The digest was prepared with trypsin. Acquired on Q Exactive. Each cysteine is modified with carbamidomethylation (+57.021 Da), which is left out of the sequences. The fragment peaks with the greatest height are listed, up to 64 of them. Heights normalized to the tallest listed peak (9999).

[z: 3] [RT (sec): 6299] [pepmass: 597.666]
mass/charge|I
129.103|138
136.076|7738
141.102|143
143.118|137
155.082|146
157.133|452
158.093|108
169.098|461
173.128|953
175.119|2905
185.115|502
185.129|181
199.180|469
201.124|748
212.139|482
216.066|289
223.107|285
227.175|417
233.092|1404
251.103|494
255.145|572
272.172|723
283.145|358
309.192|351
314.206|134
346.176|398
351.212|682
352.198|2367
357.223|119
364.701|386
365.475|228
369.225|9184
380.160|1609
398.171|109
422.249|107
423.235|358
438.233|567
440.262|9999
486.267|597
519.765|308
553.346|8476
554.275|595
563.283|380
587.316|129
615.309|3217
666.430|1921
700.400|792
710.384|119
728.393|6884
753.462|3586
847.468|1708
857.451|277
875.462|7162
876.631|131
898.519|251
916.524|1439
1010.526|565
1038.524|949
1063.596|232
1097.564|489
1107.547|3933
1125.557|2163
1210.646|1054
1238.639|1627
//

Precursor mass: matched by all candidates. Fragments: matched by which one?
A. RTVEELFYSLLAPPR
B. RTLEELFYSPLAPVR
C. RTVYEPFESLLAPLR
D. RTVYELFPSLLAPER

A; RTVEELFYSLLAPPR.

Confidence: 99%
Peaks accounted for: Imm-Y (136.076), internal-AP-CO (141.102), internal-LA-CO (157.133), y1-NH3 (158.093), internal-AP (169.098), internal-TV-CO (173.128), y1 (175.119), y3²⁺ (185.115), internal-LA (185.129), internal-LL-CO (199.180), internal-TV (201.124), internal-YS-CO (223.107), internal-LL (227.175), internal-YS-H2O (233.092), internal-YS (251.103), y2-NH3 (255.145), y2 (272.172), internal-SLL (314.206), y3-H2O (351.212), y3-NH3 (352.198), b3 (357.223), b6²⁺ (364.701), y3 (369.225), internal-FYS-H2O (380.160), internal-FYS (398.171), y4-H2O (422.249), y4-NH3 (423.235), b7²⁺ (438.233), y4 (440.262), b4 (486.267), b8²⁺ (519.765), y5 (553.346), b9-H2O²⁺ (554.275), b9²⁺ (563.283), a5 (587.316), b5 (615.309), y6 (666.430), a6 (700.400), b6-H2O (710.384), b6 (728.393), y7 (753.462), a7 (847.468), b7-H2O (857.451), b7 (875.462), y8-H2O (898.519), y8 (916.524), a8 (1010.526), b8 (1038.524), y9 (1063.596), a9 (1097.564), b9-H2O (1107.547), b9 (1125.557), a10 (1210.646), b10 (1238.639)